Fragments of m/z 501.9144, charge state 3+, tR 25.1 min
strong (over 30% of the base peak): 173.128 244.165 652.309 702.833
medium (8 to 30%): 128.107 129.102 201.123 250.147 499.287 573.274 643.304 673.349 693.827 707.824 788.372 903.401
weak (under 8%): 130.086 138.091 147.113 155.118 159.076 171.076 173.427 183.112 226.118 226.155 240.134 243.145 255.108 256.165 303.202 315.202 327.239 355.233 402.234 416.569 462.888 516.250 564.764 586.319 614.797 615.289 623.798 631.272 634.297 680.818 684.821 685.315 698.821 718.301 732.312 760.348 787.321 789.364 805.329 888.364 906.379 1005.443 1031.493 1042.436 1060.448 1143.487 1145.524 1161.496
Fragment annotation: 147.113 y(1) +K, 244.165 y(2) +P, 315.202 y(3) +A, 402.234 y(4) +S, 499.287 y(5) +P, 250.147 y(5)^2+, 586.319 y(6) +S, 673.349 y(7) +S, 788.372 y(8) +D, 903.401 y(9) +D, 1031.493 y(10) +K, 516.250 y(10)^2+, 573.274 y(11)^2+ +N, 623.798 y(12)^2+ +T, 652.309 y(13)^2+ +G, 702.833 y(14)^2+ +T, 201.123 b(2) +VT, 1005.443 b(10), 129.102 y(1)-18, 130.086 y(1)-17, 226.155 y(2)-18, 564.764 y(11)-17^2+, 614.797 y(12)-18^2+, 615.289 y(12)-17^2+, 643.304 y(13)-18^2+, 693.827 y(14)-18^2+, 183.112 b(2)-18, 240.134 b(3)-18, 173.128 a(2), 159.076 internal-TG, 243.145 internal-NK
Candidate: VTGTNKDDSSPSAPK - high
Elemental formula: C61H102N18O26
Matched intensity: 81%
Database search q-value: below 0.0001
Organism: [Clostridium] asparagiforme

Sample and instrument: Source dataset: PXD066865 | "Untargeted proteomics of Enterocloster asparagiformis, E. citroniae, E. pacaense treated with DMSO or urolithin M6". Sample details: material: cell lysate; treatment: vehicle (DMSO); time: 4 h. The peptides result from digestion with trypsin. The experiment used Orbitrap Fusion as its mass spectrometer.